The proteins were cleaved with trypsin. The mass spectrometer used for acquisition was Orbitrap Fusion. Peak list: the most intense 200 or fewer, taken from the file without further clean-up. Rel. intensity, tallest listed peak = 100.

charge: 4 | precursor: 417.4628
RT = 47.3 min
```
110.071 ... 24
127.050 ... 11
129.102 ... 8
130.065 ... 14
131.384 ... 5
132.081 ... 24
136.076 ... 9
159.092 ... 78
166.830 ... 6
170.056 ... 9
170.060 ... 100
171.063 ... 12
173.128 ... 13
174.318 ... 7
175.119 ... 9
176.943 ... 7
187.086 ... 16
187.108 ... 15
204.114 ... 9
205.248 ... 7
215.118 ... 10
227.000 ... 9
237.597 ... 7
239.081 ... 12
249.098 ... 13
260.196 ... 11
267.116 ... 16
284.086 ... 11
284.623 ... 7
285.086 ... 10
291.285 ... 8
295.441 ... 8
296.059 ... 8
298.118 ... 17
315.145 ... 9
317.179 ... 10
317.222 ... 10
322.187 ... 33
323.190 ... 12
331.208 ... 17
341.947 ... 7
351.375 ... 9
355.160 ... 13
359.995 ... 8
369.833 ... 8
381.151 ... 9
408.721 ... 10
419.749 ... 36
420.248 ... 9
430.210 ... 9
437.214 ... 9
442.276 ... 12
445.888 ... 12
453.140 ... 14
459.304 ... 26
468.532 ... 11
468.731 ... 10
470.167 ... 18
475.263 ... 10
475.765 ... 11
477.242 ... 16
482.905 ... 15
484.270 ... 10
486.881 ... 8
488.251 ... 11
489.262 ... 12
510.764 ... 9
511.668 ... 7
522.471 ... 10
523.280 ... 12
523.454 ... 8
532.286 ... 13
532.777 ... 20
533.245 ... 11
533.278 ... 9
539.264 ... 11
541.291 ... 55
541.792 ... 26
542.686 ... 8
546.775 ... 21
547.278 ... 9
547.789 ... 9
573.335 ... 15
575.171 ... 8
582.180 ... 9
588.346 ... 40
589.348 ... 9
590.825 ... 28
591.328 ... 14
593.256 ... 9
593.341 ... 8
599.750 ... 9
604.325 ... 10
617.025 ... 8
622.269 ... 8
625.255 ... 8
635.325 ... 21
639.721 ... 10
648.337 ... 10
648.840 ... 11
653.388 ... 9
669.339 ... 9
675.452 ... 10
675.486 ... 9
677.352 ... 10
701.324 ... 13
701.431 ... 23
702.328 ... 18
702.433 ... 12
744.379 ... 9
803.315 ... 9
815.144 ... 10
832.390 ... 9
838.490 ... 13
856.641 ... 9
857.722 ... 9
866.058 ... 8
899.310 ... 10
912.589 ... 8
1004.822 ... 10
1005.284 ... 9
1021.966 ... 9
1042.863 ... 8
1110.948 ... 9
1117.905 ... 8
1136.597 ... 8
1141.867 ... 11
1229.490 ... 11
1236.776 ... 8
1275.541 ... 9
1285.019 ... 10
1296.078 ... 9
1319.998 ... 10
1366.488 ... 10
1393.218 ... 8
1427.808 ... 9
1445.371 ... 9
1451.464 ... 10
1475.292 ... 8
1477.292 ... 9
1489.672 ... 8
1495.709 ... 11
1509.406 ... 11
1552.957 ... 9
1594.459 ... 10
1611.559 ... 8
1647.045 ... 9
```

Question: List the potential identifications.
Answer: WQGDVNEHLEGVRK
Conf.: 0.99

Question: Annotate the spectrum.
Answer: 110.071 imm. H | 129.102 y1-H2O+ | 159.092 imm. W | 298.118 b2-NH3+ | 315.145 b2+ | 381.151 NEH internal | 419.749 y7++ | 420.248 y7++ 13C | 437.214 HLEG internal | 442.276 y4-NH3+ | 459.304 y4+ | 470.167 b4-NH3+ | 475.263 y8-H2O++ | 475.765 y8-H2O++ 13C | 484.270 y8++ | 532.286 y9-H2O++ | 532.777 y9-NH3++ | 533.278 y9-NH3++ 13C | 541.291 y9++ | 541.792 y9++ 13C | 588.346 y5+ | 589.348 y5+ 13C | 590.825 y10++ | 591.328 y10++ 13C | 648.337 y11++ | 648.840 y11++ 13C | 701.431 y6+ | 702.433 y6+ 13C | 838.490 y7+

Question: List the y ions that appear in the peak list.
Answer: y4, y5, y6, y7, y8, y9, y10 and y11.